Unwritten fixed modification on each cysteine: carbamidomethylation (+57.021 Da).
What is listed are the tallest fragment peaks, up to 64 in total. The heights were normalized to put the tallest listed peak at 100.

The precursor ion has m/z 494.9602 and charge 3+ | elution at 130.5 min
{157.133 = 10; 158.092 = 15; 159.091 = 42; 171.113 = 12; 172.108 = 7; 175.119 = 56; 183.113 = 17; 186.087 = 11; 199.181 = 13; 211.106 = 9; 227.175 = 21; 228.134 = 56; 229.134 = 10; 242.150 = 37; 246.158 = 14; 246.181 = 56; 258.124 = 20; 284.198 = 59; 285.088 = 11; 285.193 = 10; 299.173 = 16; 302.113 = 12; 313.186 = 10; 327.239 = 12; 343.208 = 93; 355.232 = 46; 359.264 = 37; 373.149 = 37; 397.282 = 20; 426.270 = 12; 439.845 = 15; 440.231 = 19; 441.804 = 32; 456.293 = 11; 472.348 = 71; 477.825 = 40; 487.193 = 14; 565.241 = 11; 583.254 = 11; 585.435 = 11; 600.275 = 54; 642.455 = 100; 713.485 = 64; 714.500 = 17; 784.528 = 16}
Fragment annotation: 246.181 y2 +VK | 359.264 y3 +I | 472.348 y4 +I | 585.435 y5 +I | 642.455 y6 +G | 713.485 y7 +A | 784.528 y8 +A | 228.134 b2 +LN | 299.173 b3 +A | 600.275 b5 +WD | 211.106 b2-NH3 | 583.254 b5-NH3 | 158.092 internal NA-CO | 171.113 internal VA | 186.087 internal NA | 199.181 internal II-CO | 227.175 internal II | 242.150 internal VAA | 258.124 internal AW | 284.198 internal GII | 302.113 internal WD | 313.186 internal AAGI | 355.232 internal AGII | 373.149 internal AWD | 397.282 internal GIII | 487.193 internal NAWD | 159.091 imm W
Proposed peptides:
1. LNAWDVAAGIIIVK 99%
Elemental formula: C70H115N17O18
Theoretical neutral mass: 1481.8606 Da
Error: -1.2 ppm
Intensity explained: 69%
Bond coverage: 10 of 13
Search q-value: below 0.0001
Protein's organism: Ruegeria pomeroyi
Measured neutral mass: 1481.859 Da
Order taken from the database: L1-N2, W4-D5, V13-K14

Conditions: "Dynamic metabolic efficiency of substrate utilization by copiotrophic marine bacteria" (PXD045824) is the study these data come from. Organisms in this study: Alteromonas macleodii and Ruegeria pomeroyi DSS-3. Sample conditions: strain: DSS-3; material: cells; medium: acetate. The enzyme used for digestion was trypsin. The data come from Orbitrap Fusion.